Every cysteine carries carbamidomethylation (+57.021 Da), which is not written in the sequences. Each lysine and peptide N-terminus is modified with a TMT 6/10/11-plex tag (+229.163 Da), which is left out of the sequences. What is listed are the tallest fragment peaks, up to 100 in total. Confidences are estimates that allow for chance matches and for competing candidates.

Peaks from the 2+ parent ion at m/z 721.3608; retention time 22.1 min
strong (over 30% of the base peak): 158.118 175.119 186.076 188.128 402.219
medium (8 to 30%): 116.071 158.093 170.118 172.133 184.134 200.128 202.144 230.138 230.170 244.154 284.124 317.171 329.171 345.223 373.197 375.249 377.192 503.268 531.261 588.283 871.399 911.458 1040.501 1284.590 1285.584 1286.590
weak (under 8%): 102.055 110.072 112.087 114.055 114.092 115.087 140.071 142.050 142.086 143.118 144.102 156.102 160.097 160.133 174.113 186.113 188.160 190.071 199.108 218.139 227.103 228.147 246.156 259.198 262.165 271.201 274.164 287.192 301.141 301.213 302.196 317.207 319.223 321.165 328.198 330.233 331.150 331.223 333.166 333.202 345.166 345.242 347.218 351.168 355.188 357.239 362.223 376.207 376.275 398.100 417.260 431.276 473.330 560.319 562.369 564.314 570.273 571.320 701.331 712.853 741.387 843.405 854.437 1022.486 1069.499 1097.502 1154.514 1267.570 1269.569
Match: GDEGP(+15.99)P(+15.99)GPEGLR, favoured, 75%; none of these, outside chance, 25%
Neutral mass: 1440.707 Da
Annotation:
- y1, 175.12
- y3, 345.22
- y5, 571.32
- y7, 741.39
- y8, 854.44
- y9, 911.46
- y10, 1040.50
- b1, 287.19
- b2, 402.22
- b3, 531.26
- b4, 588.28
- b5, 701.33
- b7, 871.40
- b9, 1097.50
- b10, 1154.51
- y1-NH3, 158.09
- y3-NH3, 328.20
- y10-H2O, 1022.49
- b4-H2O, 570.27
- a1, 259.20
- a3, 503.27
- a7, 843.41
- a9, 1069.50
- p-NH3(2+), 712.85
- int GP(+15.99)P(+15.99), 284.12
- E immonium, 102.06
- R-NH3 immonium, 112.09
- whole tag, 230.17

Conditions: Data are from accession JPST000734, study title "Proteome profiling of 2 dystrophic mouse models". The specimen is from Mus musculus. Sample conditions: strain: C57BL/6 background; material: tibialis anterior muscle; health: mixed: healthy and Duchenne muscular dystrophy models; time: 80 weeks of age; multiplexed genotypes: wild type, mdx, mdx52 (3 mice each); fraction: IEF fraction 21. Protein cleavage by trypsin. The instrument was Q Exactive, and the fragmentation method was HCD.